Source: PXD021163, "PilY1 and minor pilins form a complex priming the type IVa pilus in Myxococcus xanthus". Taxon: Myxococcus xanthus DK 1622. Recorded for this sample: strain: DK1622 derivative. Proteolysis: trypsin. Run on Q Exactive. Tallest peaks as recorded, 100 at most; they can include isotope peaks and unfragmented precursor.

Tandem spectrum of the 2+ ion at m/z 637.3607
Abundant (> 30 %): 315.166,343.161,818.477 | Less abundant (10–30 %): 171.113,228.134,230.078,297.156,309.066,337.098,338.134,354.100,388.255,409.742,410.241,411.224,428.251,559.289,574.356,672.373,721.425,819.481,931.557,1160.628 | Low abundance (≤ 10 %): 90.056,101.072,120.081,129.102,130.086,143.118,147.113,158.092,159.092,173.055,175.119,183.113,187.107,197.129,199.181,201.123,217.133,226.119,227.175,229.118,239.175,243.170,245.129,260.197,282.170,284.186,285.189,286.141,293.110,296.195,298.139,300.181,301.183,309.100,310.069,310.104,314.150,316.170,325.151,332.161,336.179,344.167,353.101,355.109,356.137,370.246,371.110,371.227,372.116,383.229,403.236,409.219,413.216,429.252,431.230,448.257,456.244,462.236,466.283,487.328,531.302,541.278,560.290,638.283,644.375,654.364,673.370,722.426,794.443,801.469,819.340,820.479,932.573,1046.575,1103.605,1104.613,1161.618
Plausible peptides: {"LGGDLPFSVQIK": "99%"}
Modified residues: none
Formula: C59H96N14O17
Precursor error: -0.7 ppm
Protein's organism: Myxococcus xanthus
Neutral mass: 1272.707 Da
Matched peaks: 101.07 -> imm Q, 120.08 -> imm F, 129.10 -> y1-H2O, 130.09 -> y1-NH3, 143.12 -> a2, 147.11 -> y1, 171.11 -> b2, 173.06 -> internal GD, 187.11 -> internal SV, 201.12 -> internal DL-CO, 217.13 -> internal PF-CO, 228.13 -> b3, 229.12 -> internal DL, 230.08 -> internal GGD, 243.17 -> y2-NH3, 245.13 -> internal PF, 260.20 -> y2, 286.14 -> internal GDL, 314.15 -> internal PFS-H2O, 315.17 -> a4, 316.17 -> a4 iso1, 325.15 -> b4-H2O, 332.16 -> internal PFS, 343.16 -> b4, 344.17 -> b4 iso1, 370.25 -> y3-H2O, 371.23 -> y3-NH3, 388.26 -> y3, 409.74 -> y7++, 410.24 -> y7++ iso1, 428.25 -> a5, 429.25 -> a5 iso1, 431.23 -> internal PFSV, 456.24 -> b5, 462.24 -> internal FSVQ, 466.28 -> y8++, 487.33 -> y4, 559.29 -> internal PFSVQ, 560.29 -> internal PFSVQ iso1, 574.36 -> y5, 672.37 -> internal PFSVQI, 673.37 -> internal PFSVQI iso1, 721.43 -> y6, 722.43 -> y6 iso1, 818.48 -> y7, 819.48 -> y7 iso1, 820.48 -> y7 iso2, 931.56 -> y8, 1103.61 -> y10, 1104.61 -> y10 iso1, 1160.63 -> y11